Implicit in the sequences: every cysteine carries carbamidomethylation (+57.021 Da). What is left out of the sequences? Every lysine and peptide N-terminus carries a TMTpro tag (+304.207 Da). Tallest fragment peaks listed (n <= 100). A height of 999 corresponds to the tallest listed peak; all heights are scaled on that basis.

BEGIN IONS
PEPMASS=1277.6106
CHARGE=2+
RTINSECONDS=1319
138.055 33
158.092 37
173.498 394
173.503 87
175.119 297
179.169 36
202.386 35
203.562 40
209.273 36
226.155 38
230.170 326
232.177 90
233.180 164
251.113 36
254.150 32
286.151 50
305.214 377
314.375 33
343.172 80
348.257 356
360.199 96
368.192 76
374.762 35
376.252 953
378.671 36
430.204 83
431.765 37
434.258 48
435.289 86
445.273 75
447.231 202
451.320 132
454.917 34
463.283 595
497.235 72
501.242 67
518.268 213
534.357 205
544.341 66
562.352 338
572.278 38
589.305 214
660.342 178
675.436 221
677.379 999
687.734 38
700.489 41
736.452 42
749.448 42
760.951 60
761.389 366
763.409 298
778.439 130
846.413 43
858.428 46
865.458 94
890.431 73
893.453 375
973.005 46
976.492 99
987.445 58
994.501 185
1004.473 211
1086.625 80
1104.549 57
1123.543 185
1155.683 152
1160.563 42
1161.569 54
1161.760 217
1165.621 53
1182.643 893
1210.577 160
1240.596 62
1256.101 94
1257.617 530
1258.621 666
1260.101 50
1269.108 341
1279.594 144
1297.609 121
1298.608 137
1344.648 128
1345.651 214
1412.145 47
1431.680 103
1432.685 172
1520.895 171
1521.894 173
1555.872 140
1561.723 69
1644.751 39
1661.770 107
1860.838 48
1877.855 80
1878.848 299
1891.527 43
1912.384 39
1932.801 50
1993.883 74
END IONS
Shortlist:
1. ASVDSETESSPGVNETAAASGQR - 99%
Modifications: only the fixed ones; Molecular formula: C96[13C]7H169N29[15N]2O44; Monoisotopic mass: 2553.2115 Da; Mass error: -1.9 ppm; Matched intensity: 65%; Backbone bonds with an ion: 19 of 22; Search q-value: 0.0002; Neutral mass: 2553.207 Da; Order taken from the database: S5-E6, G12-V13, G21-Q22
Fragment assignments: y1-NH3 at 158.092, y1 at 175.119, internal PGV at 254.150, y2-NH3 at 286.151, intact tag at 305.214, y3-NH3 at 343.172, a1 at 348.257, y3 at 360.199, internal PGVN at 368.192, b1 at 376.252, y4-NH3 at 430.204, a2 at 435.289, b2-H2O at 445.273, y4 at 447.231, b2 at 463.283, internal PGVNE at 497.235, y5-NH3 at 501.242, y5 at 518.268, a3 at 534.357, b3-H2O at 544.341, b3 at 562.352, y6-NH3 at 572.278, y6 at 589.305, y7 at 660.342, b4 at 677.379, y8 at 761.389, a6 at 865.458, y9 at 890.431, b6 at 893.453, b7-H2O at 976.492, y10-NH3 at 987.445, b7 at 994.501, y10 at 1004.473, b8 at 1123.543, y12 at 1160.563, y12 isotope at 1161.569, b9 at 1210.577, y13-NH3 at 1240.596, y13 at 1257.617, y13 isotope at 1258.621, prec-NH3(2+) at 1269.108, b10-H2O at 1279.594, b10 at 1297.609, b10 isotope at 1298.608, y14 at 1344.648, y15 at 1431.680, y15 isotope at 1432.685, y17-NH3 at 1644.751, y17 at 1661.770, y19 at 1877.855

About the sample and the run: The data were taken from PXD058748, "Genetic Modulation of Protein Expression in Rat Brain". The biological material was derived from Rattus norvegicus. The digest was prepared with trypsin. Acquisition details: instrument Orbitrap Fusion, fragmentation HCD.